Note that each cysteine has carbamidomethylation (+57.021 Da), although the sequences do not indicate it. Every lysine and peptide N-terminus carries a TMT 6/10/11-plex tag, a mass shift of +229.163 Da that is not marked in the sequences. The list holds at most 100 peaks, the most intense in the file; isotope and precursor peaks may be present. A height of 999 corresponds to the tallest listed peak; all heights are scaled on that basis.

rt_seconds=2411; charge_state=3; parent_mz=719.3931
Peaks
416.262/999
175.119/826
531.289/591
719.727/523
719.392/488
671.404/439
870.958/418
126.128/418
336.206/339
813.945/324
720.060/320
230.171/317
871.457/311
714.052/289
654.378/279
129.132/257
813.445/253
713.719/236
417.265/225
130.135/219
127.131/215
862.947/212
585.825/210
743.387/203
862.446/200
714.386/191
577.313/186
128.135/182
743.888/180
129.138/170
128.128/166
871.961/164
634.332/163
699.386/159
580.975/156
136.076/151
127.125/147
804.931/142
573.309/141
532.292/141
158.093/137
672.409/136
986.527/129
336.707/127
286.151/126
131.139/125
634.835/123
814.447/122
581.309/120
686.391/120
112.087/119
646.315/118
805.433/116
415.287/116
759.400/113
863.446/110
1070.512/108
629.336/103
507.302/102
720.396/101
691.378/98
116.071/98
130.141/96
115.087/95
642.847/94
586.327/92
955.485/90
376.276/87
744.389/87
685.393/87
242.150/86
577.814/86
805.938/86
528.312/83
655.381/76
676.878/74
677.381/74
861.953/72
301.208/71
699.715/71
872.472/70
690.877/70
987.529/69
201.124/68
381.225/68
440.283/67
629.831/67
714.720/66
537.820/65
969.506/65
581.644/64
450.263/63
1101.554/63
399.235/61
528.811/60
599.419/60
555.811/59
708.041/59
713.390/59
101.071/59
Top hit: ARVDVERDNLIDDLQR 99%
Modified residues: only the fixed ones
Error: +1.2 ppm
Protein match: Desmin (Des, P31001)
Location: 173-188
Taxon: Mus musculus
Measured neutral mass: 2155.157 Da
Order not shown by the fragments: R2-D4, V5-E6, L14-Q15
Matched peaks: immonium Q 101.071, immonium R-NH3 112.087, reporter 126.128, reporter 127.125, reporter 127.131, reporter 128.128, reporter 128.135, reporter 129.132, reporter 129.138, reporter 130.135, reporter 130.141, reporter 131.139, y1-NH3 158.093, y1 175.119, cleaved tag 230.171, int. LQ 242.150, y2-NH3 286.151, b1 301.208, b4(2+) 336.206, b4(2+) isotope 336.707, y3-NH3 399.235, y3 416.262, y3 isotope 417.265, b2-NH3 440.283, b6(2+) 450.263, b7(2+) 528.312, b7(2+) isotope 528.811, y4 531.289, y4 isotope 532.292, b8-NH3(2+) 577.313, b8-NH3(2+) isotope 577.814, b8(2+) 585.825, b8(2+) isotope 586.327, y10(2+) 629.336, b9-NH3(2+) 634.332, b9-NH3(2+) isotope 634.835, b9(2+) 642.847, y5 646.315, b4-NH3 654.378, b4-NH3 isotope 655.381, b4 671.404, b4 isotope 672.409, b10-NH3(2+) 690.877, b10-NH3(2+) isotope 691.378, b10(2+) 699.386, p-H2O(3+) 713.390, p-NH3(3+) 713.719, p-NH3(3+) isotope 714.052, p-NH3(3+) 2nd isotope 714.386, p-NH3(3+) 3rd isotope 714.720, p(3+) 719.392, p(3+) isotope 719.727, p(3+) 2nd isotope 720.060, p(3+) 3rd isotope 720.396, y12(2+) 743.387, y12(2+) isotope 743.888, y12(2+) 2nd isotope 744.389, y6 759.400, b12-NH3(2+) 804.931, b12-NH3(2+) isotope 805.433, b12-NH3(2+) 2nd isotope 805.938, b12(2+) 813.445, b12(2+) isotope 813.945, b12(2+) 2nd isotope 814.447, b13-H2O(2+) 861.953, b13-NH3(2+) 862.446, b13-NH3(2+) isotope 862.947, b13-NH3(2+) 2nd isotope 863.446, b13(2+) 870.958, b13(2+) isotope 871.457, b13(2+) 2nd isotope 871.961, y8-NH3 969.506, y8 986.527, y8 isotope 987.529, y9 1101.554

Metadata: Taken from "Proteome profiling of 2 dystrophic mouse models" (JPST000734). Taxonomy: Mus musculus. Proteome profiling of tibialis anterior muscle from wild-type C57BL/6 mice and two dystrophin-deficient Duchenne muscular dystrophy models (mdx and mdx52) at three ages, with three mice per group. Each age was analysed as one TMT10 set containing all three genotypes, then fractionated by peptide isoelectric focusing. Digestion was done with trypsin. The instrument in this experiment was Q Exactive; ions were fragmented by HCD.